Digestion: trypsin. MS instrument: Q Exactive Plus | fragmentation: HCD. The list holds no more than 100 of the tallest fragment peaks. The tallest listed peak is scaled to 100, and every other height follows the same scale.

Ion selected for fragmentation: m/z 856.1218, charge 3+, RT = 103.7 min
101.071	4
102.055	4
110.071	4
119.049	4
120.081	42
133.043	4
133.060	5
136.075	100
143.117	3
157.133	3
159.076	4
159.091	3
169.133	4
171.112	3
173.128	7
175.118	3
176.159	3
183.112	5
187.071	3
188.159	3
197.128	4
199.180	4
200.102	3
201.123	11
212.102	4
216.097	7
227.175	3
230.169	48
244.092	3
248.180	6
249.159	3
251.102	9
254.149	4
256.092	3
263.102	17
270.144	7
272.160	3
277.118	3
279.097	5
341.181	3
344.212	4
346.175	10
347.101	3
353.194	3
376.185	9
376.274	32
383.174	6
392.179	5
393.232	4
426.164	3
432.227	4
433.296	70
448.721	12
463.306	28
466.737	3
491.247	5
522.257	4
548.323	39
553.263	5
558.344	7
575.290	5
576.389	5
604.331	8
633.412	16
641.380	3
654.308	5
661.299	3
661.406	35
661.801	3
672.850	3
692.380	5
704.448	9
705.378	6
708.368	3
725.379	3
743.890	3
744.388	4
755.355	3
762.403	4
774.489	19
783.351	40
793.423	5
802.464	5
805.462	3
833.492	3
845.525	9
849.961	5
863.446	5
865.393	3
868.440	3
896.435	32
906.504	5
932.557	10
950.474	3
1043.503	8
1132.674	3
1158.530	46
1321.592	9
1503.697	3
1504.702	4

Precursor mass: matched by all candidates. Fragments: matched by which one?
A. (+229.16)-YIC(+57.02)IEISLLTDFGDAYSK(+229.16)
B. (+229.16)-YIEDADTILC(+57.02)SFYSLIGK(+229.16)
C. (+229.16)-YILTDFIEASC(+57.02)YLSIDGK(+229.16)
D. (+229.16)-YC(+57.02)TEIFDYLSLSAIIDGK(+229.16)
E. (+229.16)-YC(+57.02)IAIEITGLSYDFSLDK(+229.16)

D ((+229.16)-YC(+57.02)TEIFDYLSLSAIIDGK(+229.16)). Matches among the b and y ions: 3 for A, 3 for B, 5 for C, 16 for D and 3 for E.

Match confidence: high
Peak identities: y_1 at 376.274 | y_2 at 433.296 | y_3 at 548.323 | y_4 at 661.406 | y_5 at 774.489 | y_6 at 845.525 | y_7 at 932.557 | y_9 at 1132.674 | y_17(3+) at 725.379 | b_1 at 393.232 | b_2 at 553.263 | b_3 at 654.308 | b_4 at 783.351 | b_5 at 896.435 | b_6 at 1043.503 | b_7 at 1158.530 | b_8 at 1321.592 | b_10-H2O at 1503.697 | a_4 at 755.355 | a_5 at 868.440 | internal-SA at 159.076 | internal-LS-CO at 173.128 | internal-LS-H2O at 183.112 | internal-II-CO at 199.180 | internal-LS at 201.123 | internal-II at 227.175 | internal-DY-CO at 251.102 | internal-LSA-H2O at 254.149 | internal-FD at 263.102 | internal-LSA at 272.160 | internal-DY at 279.097 | internal-IFD at 376.185 | internal-DYL at 392.179 | internal-FDY at 426.164 | internal-TEIF at 491.247 | immonium E at 102.055 | immonium F at 120.081 | immonium C(cam) at 133.043 | immonium Y at 136.075 | cleaved tag at 230.169 | b_10-H2O iso1 at 1504.702